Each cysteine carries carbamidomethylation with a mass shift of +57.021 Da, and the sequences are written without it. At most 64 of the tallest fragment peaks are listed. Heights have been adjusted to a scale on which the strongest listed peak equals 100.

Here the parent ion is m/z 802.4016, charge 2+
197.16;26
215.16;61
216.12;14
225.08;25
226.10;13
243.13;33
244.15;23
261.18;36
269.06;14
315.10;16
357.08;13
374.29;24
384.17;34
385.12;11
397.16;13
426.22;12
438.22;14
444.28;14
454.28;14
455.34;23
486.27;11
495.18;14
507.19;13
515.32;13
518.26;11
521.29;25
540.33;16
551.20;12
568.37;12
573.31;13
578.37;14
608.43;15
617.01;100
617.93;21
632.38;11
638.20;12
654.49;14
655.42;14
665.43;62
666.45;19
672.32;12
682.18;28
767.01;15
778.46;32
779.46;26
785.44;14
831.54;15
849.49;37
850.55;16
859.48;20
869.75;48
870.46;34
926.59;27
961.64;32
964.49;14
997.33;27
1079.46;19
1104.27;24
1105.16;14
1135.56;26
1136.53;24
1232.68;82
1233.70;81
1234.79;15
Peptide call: ELEPGNDALSGFINK, 0.99
Modified residues: none | Molecular formula: C70H110N18O25 | Precursor error: -0.2 ppm | Share of listed intensity explained: 40% | Cleavages seen: 11 of 14 | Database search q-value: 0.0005
Matched peaks: a2 215.16, b2-H2O 225.08, b2 243.13, y2 261.18, y3 374.29, y4 521.29, y11^2 568.37, y5 578.37, y12^2 617.01, y6 665.43, y6 iso1 666.45, y7 778.46, y8 849.49, y8 iso1 850.55, y9 964.49, y11 1135.56, y12 1232.68

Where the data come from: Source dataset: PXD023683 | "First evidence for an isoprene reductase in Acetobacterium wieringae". Sample conditions: organism: enrichment culture (Acetobacterium wieringae and Comamonas sp.); material: cells; medium: H2/bicarbonate minimal medium; treatment: isoprene; time: 10 days. Proteins were proteolysed with trypsin. MS2 spectra: HCD, acquired on Orbitrap Fusion Lumos. Fragment m/z values are accurate only to about 0.5.